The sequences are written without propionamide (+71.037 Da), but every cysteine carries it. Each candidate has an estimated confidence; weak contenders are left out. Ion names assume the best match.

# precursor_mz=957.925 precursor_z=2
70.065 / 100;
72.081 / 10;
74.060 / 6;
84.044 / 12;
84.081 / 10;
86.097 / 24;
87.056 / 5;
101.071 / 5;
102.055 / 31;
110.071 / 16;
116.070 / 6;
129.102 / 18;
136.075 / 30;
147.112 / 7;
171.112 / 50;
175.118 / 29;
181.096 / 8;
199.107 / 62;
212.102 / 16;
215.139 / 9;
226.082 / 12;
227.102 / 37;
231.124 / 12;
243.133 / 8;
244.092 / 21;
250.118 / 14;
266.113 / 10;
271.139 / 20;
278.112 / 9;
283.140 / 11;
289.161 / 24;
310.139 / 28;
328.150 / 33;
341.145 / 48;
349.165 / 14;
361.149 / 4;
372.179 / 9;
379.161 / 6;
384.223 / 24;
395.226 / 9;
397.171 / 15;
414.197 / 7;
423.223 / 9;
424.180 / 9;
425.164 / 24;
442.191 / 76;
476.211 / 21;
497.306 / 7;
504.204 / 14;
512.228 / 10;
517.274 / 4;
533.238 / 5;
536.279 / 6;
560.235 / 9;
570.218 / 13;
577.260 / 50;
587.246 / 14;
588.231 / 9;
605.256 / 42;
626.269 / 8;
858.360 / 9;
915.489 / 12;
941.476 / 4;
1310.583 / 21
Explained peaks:
  175.118 y1
  349.165 y2
  512.228 y3
  626.269 y4
  858.360 y6
  1310.583 y11
  199.107 b2
  328.150 b3
  442.191 b4
  605.256 b5
  181.096 b2-H2O
  310.139 b3-H2O
  424.180 b4-H2O
  425.164 b4-NH3
  587.246 b5-H2O
  588.231 b5-NH3
  74.060 a1
  171.112 a2
  414.197 a4
  577.260 a5
  212.102 int(PN)
  215.139 int(LT)
  226.082 int(EN-H2O)
  227.102 int(PE)
  244.092 int(EN)
  250.118 int(NY-CO)
  278.112 int(NY)
  283.140 int(PNA)
  341.145 int(PEN)
  504.204 int(PENY)
  70.065 immonium P
  84.044 immonium E-H2O
  86.097 immonium L/I
  87.056 immonium N
  102.055 immonium E
  136.075 immonium Y
Candidate: TPENYPNAGLTMNYCR
Confidence: 99%
Formula: C81H123N23O27S2
Calculated mass: 1913.8400 Da
Backbone bonds with an ion: 9 of 15
Protein: Plasminogen (PLG, P00747)
Position in protein: 412-427
Taxon: Homo sapiens
Precursor neutral mass: 1913.835 Da
Order taken from the database: T1-P2, P6-L10, T11-M12

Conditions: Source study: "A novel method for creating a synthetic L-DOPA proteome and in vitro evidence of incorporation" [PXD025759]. Sample from Homo sapiens. Sample conditions: strain: SH-SY5Y; material: cell lysate tryptic digest (pooled, untreated cells); treatment: none (unconverted control digest); dose: none. The digest was prepared with trypsin. Mass spectrometer used: Q Exactive.